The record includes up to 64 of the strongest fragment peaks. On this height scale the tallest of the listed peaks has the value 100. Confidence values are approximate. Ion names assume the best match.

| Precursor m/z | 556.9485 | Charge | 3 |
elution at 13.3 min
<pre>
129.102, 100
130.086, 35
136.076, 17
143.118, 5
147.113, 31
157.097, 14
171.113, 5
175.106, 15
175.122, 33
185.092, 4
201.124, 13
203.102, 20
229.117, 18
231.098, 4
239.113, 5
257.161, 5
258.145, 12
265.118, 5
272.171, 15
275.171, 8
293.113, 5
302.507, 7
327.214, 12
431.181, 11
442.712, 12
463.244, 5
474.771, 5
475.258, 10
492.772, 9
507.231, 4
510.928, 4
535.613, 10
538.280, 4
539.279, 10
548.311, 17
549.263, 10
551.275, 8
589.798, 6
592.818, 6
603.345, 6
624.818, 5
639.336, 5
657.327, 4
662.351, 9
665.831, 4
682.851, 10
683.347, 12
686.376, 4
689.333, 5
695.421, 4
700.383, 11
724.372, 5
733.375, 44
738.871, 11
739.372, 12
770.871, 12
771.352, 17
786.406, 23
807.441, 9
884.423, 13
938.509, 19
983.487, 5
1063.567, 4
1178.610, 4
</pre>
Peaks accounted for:
147.113,y1
275.171,y2
475.258,y4
603.345,y5
624.818,y11 2+
689.333,y12 2+
770.871,y13 2+
549.263,b5
662.351,b6
129.102,y1-H2O
130.086,y1-NH3
257.161,y2-H2O
258.145,y2-NH3
592.818,y11-CH4SO 2+
738.871,y13-CH4SO 2+
535.613,p-CH4SO 3+
551.275,p-NH3 3+
136.076,immonium Y
739.372,y13-CH4SO 2+ M+1
Potential peptides:
- KYEAGIEQM(ox)KAEQK (99%)
Elemental formula: C71H117N19O25S
Precursor mass error: +2.9 ppm
Share of listed intensity explained: 40%
Cleavages seen: 9 of 13
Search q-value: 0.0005
Protein match: AAA+ ATPase domain-containing protein (100121271, A0A7M7G5H3)
Position in protein: 98-111
Organism: Nasonia vitripennis
Stretches of unproven order: A4-G5, E7-M9, A11-E12

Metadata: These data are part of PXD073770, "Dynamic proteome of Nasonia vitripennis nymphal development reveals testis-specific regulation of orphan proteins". Taxonomy: Nasonia vitripennis. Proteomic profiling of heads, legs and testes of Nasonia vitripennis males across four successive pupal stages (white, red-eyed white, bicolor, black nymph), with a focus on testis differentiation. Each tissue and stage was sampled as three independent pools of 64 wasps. Cleaved with trypsin. The spectra were recorded on Q Exactive HF.